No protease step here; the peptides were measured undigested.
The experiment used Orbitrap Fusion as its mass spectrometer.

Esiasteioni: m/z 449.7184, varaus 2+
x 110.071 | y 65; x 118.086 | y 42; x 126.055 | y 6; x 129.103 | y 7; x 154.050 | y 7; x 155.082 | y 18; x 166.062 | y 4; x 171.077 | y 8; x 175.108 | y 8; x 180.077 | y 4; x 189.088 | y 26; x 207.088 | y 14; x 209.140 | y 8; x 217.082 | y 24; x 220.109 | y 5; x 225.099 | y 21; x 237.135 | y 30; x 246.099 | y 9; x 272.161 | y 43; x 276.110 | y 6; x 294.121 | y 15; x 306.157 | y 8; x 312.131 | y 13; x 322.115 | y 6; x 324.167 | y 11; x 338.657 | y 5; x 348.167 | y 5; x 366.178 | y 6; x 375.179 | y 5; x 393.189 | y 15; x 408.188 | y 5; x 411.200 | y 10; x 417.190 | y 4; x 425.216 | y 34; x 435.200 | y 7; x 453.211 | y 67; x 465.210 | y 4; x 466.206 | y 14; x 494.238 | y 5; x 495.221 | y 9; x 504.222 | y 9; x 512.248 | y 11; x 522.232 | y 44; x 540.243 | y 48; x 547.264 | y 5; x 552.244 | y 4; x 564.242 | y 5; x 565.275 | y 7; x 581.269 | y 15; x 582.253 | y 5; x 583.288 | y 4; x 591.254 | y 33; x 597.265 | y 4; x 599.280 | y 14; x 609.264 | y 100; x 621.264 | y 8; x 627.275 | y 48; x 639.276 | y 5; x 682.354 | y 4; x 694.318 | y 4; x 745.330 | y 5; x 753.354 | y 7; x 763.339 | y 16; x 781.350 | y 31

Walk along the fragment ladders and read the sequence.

The precursor at m/z 449.7184, charge 2+, has a neutral mass of 897.422 Da.

Reading the y ions from the C-terminus, with water plus a proton (19.018) as the start:
y1 118.086: +99.068 = V
y2 175.108: +57.022 = G
y3 272.161: +97.053 = P
y? 583.288: +311.127 = unidentified residues
y? 682.354: +99.066 = V
Step from the last y ion to MH+: 216.08 = a gap, perhaps C + L/I, or D + T, or E + S

b series, N-terminal residue first, counted from a proton (1.007):
b2 217.082: +216.075 = a gap, perhaps C + L/I, or D + T, or E + S
b4 453.211: +236.129 = a gap, perhaps H + V
b5 540.243: +87.032 = S
b6 627.275: +87.032 = S
b8 781.350: +154.075 = a gap, perhaps G + P
Subtracting water and the last b ion from MH+: 99.07 = V

b 453.211 plus y 583.288 differs from the neutral mass plus two protons by 137.06 = H

These steps get as far as <216.075>VHSSPGV, leaving the gaps open.

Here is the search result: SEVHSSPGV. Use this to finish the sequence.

SE weighs 216.075, for the gap of 216.075.
Calculated mass 897.419 Da; observed 897.422 Da.

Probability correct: 0.99
Annotation:
| m/z | ion |
|---|---|
| 110.071 | immonium H |
| 118.086 | y1 |
| 155.082 | int. PG |
| 175.108 | y2 |
| 189.088 | a2 |
| 207.088 | int. HS-18 |
| 209.140 | int. VH-28 |
| 217.082 | b2 |
| 225.099 | int. HS |
| 237.135 | int. VH |
| 272.161 | y3 |
| 294.121 | int. HSS-18 |
| 306.157 | int. VHS-18 |
| 312.131 | int. HSS |
| 324.167 | int. VHS |
| 348.167 | int. EVH-18 |
| 366.178 | int. EVH |
| 411.200 | int. VHSS |
| 425.216 | a4 |
| 435.200 | b4-18 |
| 453.211 | b4 |
| 512.248 | a5 |
| 522.232 | b5-18 |
| 540.243 | b5 |
| 565.275 | y6-18 |
| 583.288 | y6 |
| 599.280 | a6 |
| 609.264 | b6-18 |
| 627.275 | b6 |
| 682.354 | y7 |
| 753.354 | a8 |
| 763.339 | b8-18 |
| 781.350 | b8 |